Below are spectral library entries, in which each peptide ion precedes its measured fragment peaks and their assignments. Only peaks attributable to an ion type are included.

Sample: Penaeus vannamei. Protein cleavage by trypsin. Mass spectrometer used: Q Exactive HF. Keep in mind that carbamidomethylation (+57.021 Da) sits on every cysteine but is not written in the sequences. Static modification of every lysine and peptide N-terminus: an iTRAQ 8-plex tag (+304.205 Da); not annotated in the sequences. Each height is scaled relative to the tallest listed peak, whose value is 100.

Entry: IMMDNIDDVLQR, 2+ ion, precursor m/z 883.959
101.071 ... 9% imm Q
104.053 ... 8% imm M
175.119 ... 51% y1
286.151 ... 9% y2-NH3
390.299 ... 16% a1
418.293 ... 100% b1
515.331 ... 36% y4
549.335 ... 20% b2
630.358 ... 25% y5
795.405 ... 10% b4
972.516 ... 25% y8
1087.543 ... 9% y9
1218.584 ... 12% y10
1252.583 ... 9% b8
1349.630 ... 30% y11
Reliability: firm, 99%

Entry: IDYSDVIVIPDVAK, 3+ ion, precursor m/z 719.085
136.076 ... 100% imm Y
312.153 ... 11% int PDV
417.251 ... 21% y5++
418.296 ... 28% b1
451.315 ... 55% y1
522.353 ... 25% y2
533.320 ... 18% b2
621.424 ... 18% y3
696.379 ... 10% b3
736.453 ... 13% y4
833.502 ... 64% y5
898.444 ... 54% b5
997.513 ... 55% b6
1110.593 ... 40% b7
1209.665 ... 18% b8
Reliability: firm, 99%